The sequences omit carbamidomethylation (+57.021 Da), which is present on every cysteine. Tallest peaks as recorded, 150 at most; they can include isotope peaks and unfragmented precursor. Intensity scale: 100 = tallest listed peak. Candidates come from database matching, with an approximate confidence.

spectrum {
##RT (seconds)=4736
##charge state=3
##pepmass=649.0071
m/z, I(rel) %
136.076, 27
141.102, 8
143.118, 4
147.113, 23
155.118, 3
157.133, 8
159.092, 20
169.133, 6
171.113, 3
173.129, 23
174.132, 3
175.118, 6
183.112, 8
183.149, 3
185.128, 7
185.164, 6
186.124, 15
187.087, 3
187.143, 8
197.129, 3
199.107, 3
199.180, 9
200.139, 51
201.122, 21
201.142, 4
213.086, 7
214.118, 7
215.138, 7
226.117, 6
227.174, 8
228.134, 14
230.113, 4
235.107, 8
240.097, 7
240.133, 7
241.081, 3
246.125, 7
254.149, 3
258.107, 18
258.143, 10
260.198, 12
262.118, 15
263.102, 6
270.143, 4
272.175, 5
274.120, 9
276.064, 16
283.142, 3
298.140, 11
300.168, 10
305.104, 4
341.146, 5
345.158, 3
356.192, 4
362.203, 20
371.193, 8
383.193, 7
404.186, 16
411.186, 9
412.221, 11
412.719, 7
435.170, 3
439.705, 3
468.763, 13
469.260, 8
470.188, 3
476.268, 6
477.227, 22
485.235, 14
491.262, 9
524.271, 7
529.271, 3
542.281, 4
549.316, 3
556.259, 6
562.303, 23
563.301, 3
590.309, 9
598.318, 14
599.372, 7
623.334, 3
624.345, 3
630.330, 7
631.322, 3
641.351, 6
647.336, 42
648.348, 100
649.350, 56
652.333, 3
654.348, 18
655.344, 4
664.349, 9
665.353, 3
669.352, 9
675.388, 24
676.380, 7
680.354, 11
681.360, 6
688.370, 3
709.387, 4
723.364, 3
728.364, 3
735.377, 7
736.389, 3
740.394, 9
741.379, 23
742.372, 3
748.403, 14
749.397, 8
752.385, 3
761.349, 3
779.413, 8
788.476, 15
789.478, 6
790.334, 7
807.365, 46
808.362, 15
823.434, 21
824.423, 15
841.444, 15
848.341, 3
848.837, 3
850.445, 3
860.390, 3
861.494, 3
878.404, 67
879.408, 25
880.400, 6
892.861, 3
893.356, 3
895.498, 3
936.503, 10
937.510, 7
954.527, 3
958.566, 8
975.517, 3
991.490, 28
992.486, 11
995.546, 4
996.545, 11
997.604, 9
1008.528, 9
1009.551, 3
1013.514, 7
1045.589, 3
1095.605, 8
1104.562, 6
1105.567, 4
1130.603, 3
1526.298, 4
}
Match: NIQEIAATLLACGIDSQK [near certain]
Precursor mass error: +0.4 ppm | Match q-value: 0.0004 | Protein: Tryptophan--tRNA ligase, mitochondrial (PSYICH_LOCUS8530, A0A9P0GF42) | Residues: 88-105
Peak identities:
| m/z | ion |
|---|---|
| 143.118 | internal-GI-CO |
| 147.113 | y1 |
| 157.133 | internal-IA-CO |
| 171.113 | internal-GI |
| 185.128 | internal-IA |
| 187.143 | internal-TL-CO |
| 197.129 | internal-TL-H2O |
| 199.180 | internal-LL-CO |
| 200.139 | a2 |
| 201.142 | a2 M+1 |
| 215.138 | internal-TL |
| 227.174 | internal-LL |
| 228.134 | b2 |
| 230.113 | y4-H2O^2+ |
| 240.097 | internal-QE-H2O |
| 258.107 | internal-QE |
| 258.143 | y2-NH3 |
| 345.158 | internal-LAC |
| 356.192 | b3 |
| 362.203 | y3 |
| 371.193 | internal-IQE |
| 404.186 | y7^2+ |
| 439.705 | y8^2+ |
| 477.227 | y4 |
| 485.235 | b4 |
| 590.309 | y5 |
| 598.318 | b5 |
| 647.336 | y6 |
| 652.333 | b6-NH3 |
| 669.352 | b6 |
| 723.364 | b7-NH3 |
| 740.394 | b7 |
| 790.334 | y7-NH3 |
| 807.365 | y7 |
| 808.362 | y7 M+1 |
| 823.434 | b8-H2O |
| 841.444 | b8 |
| 850.445 | y16-H2O^2+ |
| 860.390 | y8-H2O |
| 878.404 | y8 |
| 879.408 | y8 M+1 |
| 954.527 | b9 |
| 991.490 | y9 |
| 992.486 | y9 M+1 |
| 1104.562 | y10 |
| 1105.567 | y10 M+1 |

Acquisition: Source species: Psylliodes chrysocephalus. Conditions of this sample: material: whole body, adult females (pool of 4). Cleavage enzyme: trypsin. Instrument: Q Exactive; fragmentation: HCD.